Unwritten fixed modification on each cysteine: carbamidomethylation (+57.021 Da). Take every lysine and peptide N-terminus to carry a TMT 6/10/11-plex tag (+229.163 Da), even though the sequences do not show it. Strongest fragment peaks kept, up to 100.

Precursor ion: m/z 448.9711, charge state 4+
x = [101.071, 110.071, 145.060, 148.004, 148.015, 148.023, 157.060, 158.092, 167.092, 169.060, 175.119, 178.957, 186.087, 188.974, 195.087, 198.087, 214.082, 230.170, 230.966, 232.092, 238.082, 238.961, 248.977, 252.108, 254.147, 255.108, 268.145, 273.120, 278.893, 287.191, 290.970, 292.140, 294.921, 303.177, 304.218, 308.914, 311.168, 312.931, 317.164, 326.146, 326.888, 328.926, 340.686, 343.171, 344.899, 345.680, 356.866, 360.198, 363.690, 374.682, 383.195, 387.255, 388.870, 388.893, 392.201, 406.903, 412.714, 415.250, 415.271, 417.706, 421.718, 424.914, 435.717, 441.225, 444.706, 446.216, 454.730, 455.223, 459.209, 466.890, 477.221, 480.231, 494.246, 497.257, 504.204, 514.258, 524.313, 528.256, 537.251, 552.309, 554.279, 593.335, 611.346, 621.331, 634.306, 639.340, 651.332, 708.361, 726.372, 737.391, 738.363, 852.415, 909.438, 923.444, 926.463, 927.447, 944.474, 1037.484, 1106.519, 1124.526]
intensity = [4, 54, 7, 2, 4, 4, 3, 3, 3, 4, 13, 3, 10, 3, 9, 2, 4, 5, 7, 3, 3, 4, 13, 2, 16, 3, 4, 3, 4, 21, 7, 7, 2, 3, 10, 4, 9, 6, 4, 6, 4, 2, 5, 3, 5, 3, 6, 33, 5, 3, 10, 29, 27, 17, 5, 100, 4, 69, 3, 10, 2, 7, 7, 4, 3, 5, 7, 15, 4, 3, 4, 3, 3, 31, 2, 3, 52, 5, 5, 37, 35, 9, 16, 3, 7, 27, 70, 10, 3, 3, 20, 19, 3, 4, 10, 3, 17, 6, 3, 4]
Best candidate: GQHSSGSGQSPGHGQR
Conf.: almost certain
Not ruled out: none
Mods: only the fixed ones; Formula: C68[13C]4H114N27[15N]O26; Theoretical neutral mass: 1791.8564 Da; Cleavages seen: 15 of 15; Order not shown by the fragments: none
Interpreted peaks: 101.071: Imm-Q, 110.071: Imm-H, 145.060: int(SG), 158.092: y1-17, 167.092: int(GH-28), 175.119: y1, 186.087: int(GQ), 195.087: int(GH), 214.082: int(SSG-18), 230.170: whole tag, 232.092: int(SSG), 252.108: int(GHG), 255.108: int(SGQ-18), 268.145: b3-17(2+), 273.120: int(SGQ), 287.191: b1, 292.140: int(PGH), 303.177: y2, 311.168: b4-18(2+), 343.171: y3-17, 360.198: y3, 363.690: b5(2+), 383.195: b6-18(2+), 387.255: a2, 392.201: b6(2+), 415.250: b2, 435.717: b7(2+), 455.223: b8-18(2+), 477.221: int(PGHGQ), 480.231: y4-17, 497.257: y4, 524.313: a3, 528.256: b9(2+), 537.251: y5-17, 552.309: b3, 554.279: y5, 611.346: a4, 621.331: b4-18, 634.306: y6-17, 639.340: b4, 651.332: y6, 708.361: b5-18, 726.372: b5, 738.363: y7, 852.415: b7-18, 909.438: b8-18, 923.444: y9, 927.447: b8, 1124.526: b10-18

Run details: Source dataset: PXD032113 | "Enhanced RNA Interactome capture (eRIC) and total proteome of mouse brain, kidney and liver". The sample is from Mus musculus. Protein cleavage by trypsin. Recorded on Orbitrap Fusion Lumos.